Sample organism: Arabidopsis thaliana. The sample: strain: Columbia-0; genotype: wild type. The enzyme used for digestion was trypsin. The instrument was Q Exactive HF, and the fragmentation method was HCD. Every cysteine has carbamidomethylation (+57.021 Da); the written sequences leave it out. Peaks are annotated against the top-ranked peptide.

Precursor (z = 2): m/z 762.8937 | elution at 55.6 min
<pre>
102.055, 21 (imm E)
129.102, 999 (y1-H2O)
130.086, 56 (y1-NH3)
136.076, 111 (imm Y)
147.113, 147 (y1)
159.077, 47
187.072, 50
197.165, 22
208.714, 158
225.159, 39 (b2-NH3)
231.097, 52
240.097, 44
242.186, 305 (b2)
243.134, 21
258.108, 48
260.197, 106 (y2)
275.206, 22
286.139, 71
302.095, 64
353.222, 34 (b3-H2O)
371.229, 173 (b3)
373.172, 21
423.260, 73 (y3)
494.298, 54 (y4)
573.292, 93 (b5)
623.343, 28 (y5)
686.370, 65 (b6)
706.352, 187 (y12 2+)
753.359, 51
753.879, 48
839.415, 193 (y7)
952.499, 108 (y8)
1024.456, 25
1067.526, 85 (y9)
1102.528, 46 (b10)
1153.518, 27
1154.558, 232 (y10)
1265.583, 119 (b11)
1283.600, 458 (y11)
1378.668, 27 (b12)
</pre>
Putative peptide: LKESDISEEAYIK [0.99]
Modified residues: none
Elemental formula: C67H109N15O25
Calculated monoisotopic mass: 1523.7719 Da
Precursor error: +0.6 ppm
Bonds covered: 11 of 12
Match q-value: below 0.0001
Precursor neutral mass: 1523.773 Da